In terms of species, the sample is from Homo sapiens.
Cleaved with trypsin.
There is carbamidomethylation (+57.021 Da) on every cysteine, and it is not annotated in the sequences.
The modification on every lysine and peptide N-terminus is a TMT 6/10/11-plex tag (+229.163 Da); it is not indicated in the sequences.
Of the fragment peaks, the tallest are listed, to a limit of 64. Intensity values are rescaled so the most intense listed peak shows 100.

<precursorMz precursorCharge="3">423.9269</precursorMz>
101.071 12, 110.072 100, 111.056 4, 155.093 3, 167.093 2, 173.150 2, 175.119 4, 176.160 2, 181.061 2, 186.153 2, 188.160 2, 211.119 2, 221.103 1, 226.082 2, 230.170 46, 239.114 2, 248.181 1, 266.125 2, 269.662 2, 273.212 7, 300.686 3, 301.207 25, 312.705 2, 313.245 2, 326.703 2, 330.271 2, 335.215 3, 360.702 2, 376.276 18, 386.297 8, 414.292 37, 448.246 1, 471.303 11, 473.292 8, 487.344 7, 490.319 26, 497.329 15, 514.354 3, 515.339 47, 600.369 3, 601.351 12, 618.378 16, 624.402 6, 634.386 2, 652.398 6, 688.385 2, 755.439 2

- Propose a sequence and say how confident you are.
  AITHQNK (confidence 99%)

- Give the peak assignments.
  101.07 [Imm-Q]; 110.07 [Imm-H]; 211.12 [TH-CO internal]; 221.10 [TH-H2O internal]; 230.17 [intact tag]; 239.11 [TH internal]; 266.13 [HQ internal]; 273.21 [a_1]; 301.21 [b_1]; 326.70 [b_4(2+)]; 376.28 [y_1]; 386.30 [a_2]; 414.29 [b_2]; 473.29 [y_2-NH3]; 487.34 [a_3]; 490.32 [y_2]; 497.33 [b_3-H2O]; 515.34 [b_3]; 600.37 [y_3-H2O]; 601.35 [y_3-NH3]; 618.38 [y_3]; 624.40 [a_4]; 634.39 [b_4-H2O]; 652.40 [b_4]; 755.44 [y_4]

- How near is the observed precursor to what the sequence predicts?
  Error in ppm: -1.4 (calculated m/z 423.9275).

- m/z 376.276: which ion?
  It is y_1 at m/z 376.276: the last residue (K), charge 1+.

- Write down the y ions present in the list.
  y1, y2, y3 and y4.